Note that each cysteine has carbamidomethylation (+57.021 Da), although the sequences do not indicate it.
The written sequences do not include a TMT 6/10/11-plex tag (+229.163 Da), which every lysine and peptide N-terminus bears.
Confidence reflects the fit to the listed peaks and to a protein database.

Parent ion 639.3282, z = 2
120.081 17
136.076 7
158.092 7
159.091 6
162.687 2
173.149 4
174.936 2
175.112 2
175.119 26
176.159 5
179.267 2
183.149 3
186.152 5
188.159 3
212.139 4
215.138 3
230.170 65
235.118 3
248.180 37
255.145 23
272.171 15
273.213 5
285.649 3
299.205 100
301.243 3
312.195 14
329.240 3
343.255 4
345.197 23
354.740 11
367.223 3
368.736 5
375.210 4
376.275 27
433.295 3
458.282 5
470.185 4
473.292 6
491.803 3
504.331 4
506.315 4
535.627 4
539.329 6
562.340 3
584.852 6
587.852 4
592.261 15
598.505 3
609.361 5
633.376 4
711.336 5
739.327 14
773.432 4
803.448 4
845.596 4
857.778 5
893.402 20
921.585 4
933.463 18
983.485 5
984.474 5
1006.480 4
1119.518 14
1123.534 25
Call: DCSFPGLPR [high]
PTMs: only the fixed ones; Monoisotopic mass: 1276.6437 Da; Mass error: -1.4 ppm; Explained intensity: 40%; Cleavages seen: 7 of 8; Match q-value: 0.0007; Observed mass: 1276.642 Da
Identified fragments:
* 120.081 = imm(F)
* 158.092 = y(1)-NH3
* 175.119 = y(1)
* 230.170 = whole tag
* 255.145 = y(2)-NH3
* 272.171 = y(2)
* 345.197 = b(1)
* 539.329 = y(5)
* 592.261 = b(3)
* 711.336 = a(4)
* 739.327 = b(4)
* 773.432 = y(7)
* 893.402 = b(6)
* 933.463 = y(8)
* 1006.480 = b(7)

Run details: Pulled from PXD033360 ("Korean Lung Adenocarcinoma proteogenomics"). Taxon: Homo sapiens. Experimental condition: material: lung tissue; clinical group: never-smoker lung adenocarcinoma without EGFR or ALK alteration; extract: tryptic peptides, high-pH reversed-phase fraction, global proteome; fraction: 12. Proteolysis: trypsin. Peptides were fragmented with HCD and the spectra were recorded on Q Exactive.